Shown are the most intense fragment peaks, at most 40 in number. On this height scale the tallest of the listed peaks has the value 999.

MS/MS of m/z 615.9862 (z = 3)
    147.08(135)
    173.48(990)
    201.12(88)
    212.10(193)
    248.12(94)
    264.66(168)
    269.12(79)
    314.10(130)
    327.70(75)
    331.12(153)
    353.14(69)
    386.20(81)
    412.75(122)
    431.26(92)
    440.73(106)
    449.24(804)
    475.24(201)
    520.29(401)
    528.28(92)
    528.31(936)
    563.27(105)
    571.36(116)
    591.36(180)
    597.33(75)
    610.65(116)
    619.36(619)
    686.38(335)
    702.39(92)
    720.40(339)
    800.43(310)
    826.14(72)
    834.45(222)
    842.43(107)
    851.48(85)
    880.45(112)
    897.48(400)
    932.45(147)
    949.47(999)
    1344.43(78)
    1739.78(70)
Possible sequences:
1. RLSYVTNDPNASPGNLK (confidence 99%)
Theoretical neutral mass: 1844.9381 Da
Cleavages seen: 9 of 16
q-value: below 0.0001
Protein: PPM-type phosphatase domain-containing protein (CHLRE_01g030200v5, A8HQG8)
Location: 92-108
Species: Chlamydomonas reinhardtii
Precursor neutral mass: 1844.937 Da
Residues whose order the peaks leave open: R1-Y4, A11-S12, G14-K17
Marked peaks: 949.47: b8 | 528.31: y5 | 449.24: y9^2+ | 619.36: b5 | 520.29: b4 | 897.48: y9 | 720.40: b6 | 686.38: y7 | 800.43: y8 | 834.45: b7 | 475.24: b8^2+ | 212.10: internal PN | 591.36: a5 | 264.66: y5^2+ | 331.12: internal TND | 932.45: b8-17 | 880.45: y9-17 | 440.73: y9-17^2+ | 702.39: b6-18 | 431.26: y4 | 201.12: internal LS | 269.12: internal PGN | 597.33: y6-18

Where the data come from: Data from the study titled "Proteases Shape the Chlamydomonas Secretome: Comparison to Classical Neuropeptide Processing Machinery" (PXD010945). The sample was prepared from Chlamydomonas reinhardtii. The peptides result from digestion with trypsin. Instrument: Orbitrap Fusion, HCD.